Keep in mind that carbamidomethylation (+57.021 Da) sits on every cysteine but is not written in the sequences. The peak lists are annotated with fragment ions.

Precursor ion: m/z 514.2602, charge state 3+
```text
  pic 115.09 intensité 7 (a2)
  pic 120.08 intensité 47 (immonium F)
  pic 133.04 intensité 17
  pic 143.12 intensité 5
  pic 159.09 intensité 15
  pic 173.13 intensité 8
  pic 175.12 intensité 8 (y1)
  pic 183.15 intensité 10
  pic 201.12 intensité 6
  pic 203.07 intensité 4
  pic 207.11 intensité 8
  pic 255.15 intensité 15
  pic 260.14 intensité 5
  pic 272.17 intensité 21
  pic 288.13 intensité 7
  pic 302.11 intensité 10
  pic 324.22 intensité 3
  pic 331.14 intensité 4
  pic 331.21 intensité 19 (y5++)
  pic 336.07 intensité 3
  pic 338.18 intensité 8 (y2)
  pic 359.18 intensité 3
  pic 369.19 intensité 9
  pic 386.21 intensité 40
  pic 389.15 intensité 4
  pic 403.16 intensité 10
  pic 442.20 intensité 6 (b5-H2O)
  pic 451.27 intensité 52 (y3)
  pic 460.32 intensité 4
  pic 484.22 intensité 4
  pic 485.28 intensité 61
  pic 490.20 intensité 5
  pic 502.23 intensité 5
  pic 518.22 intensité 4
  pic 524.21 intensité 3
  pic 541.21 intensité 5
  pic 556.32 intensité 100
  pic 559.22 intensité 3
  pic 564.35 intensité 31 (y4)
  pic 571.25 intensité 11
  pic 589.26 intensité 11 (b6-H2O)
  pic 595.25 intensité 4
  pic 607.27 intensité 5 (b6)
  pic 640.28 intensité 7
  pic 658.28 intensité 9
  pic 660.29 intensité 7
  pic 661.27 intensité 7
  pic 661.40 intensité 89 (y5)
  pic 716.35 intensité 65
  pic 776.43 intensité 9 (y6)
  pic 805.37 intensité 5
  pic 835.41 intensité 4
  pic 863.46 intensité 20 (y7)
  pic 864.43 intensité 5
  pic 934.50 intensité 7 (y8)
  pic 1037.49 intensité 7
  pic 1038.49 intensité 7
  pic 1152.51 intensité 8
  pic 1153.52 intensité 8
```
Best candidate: AATESFASDPILYR
Confidence: 0.99
Mods: none; Theoretical neutral mass: 1539.7569 Da; Precursor error: +1.2 ppm; Matched intensity: 36%; Precursor neutral mass: 1539.759 Da

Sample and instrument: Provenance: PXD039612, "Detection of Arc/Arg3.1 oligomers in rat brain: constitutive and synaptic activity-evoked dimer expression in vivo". The material is from Rattus norvegicus. Digest: trypsin. The measurements used Orbitrap Exploris 480 as the mass spectrometer and HCD for fragmentation.